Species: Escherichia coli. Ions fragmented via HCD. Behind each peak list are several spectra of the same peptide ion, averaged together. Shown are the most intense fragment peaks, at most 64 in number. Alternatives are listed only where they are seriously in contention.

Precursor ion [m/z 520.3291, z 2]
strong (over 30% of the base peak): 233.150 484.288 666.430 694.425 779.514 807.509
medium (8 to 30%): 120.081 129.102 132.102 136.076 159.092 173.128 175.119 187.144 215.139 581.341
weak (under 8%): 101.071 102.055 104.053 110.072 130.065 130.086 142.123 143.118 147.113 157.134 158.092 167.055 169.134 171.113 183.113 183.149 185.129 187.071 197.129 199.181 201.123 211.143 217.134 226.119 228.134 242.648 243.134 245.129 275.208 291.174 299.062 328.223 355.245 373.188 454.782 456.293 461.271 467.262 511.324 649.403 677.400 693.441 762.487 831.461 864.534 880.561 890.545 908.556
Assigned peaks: y1 132.10 | y2 233.15 | b3 355.25 | b4 484.29 | b4^2 242.65 | b5 581.34 | b5^2 291.17 | b6 694.43 | b7 807.51 | b8 908.56 | b8^2 454.78 | y2-18 215.14 | y3-18 328.22 | b4-17 467.26 | b6-17 677.40 | b8-18 890.55 | a4 456.29 | a6 666.43 | a7 779.51 | a8 880.56 | precursor-18^2 511.32 | int. PL-28 183.15 | int. PL 211.14 | E immonium 102.06
Peptide: RVVEPLITL
ID confidence: 99%
Molecular formula: C48H86N12O13
Calculated monoisotopic mass: 1038.6437 Da
Taxon: Escherichia coli
Order not shown by the fragments: R1-V3